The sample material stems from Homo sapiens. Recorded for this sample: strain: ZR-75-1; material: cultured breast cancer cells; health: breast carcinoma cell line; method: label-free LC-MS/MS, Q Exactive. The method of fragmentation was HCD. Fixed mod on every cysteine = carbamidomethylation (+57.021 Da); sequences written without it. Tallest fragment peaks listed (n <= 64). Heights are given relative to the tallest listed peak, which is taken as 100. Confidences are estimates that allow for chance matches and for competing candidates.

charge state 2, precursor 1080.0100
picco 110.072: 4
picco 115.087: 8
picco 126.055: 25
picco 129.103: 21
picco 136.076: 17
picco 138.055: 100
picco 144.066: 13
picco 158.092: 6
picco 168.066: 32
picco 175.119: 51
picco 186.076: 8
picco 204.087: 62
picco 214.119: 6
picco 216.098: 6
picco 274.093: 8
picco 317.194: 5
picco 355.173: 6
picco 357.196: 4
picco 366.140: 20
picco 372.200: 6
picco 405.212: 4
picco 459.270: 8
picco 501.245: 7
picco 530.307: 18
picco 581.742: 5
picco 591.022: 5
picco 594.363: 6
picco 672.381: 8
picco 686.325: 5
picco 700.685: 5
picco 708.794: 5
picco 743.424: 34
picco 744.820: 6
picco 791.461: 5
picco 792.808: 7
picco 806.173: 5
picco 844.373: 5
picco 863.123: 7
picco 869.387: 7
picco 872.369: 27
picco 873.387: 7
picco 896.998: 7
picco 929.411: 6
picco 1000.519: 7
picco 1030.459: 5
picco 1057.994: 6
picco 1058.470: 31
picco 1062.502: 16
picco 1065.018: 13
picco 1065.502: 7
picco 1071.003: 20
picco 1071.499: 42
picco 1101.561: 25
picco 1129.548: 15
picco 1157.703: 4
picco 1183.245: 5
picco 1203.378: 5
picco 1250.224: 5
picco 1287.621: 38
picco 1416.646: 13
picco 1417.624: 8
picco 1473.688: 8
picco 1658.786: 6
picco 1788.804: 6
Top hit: SQREGQGEGETQEAAAAAAAAR
Conf.: 0.99
Modifications: none; Chemical formula: C84H139N31O36; Calculated mass: 2157.9999 Da; Error: +2.6 ppm; Backbone bonds with an ion: 14 of 21; Stretches of unproven order: S1-Q2, G5-Q6, G7-E8, Q12-E13
Identified fragments:
- y1-NH3, 158.092
- y1, 175.119
- internal-AAA, 214.119
- b2, 216.098
- y3, 317.194
- b3-NH3, 355.173
- b3, 372.200
- y5, 459.270
- b4, 501.245
- y6, 530.307
- y8, 672.381
- b6, 686.325
- b13²⁺, 708.794
- y9, 743.424
- b9, 929.411
- y11, 1000.519
- a10, 1030.459
- b10, 1058.470
- prec-H2O²⁺, 1071.003
- prec-NH3²⁺, 1071.499
- y12, 1101.561
- y14, 1287.621
- y16, 1473.688
- y18, 1658.786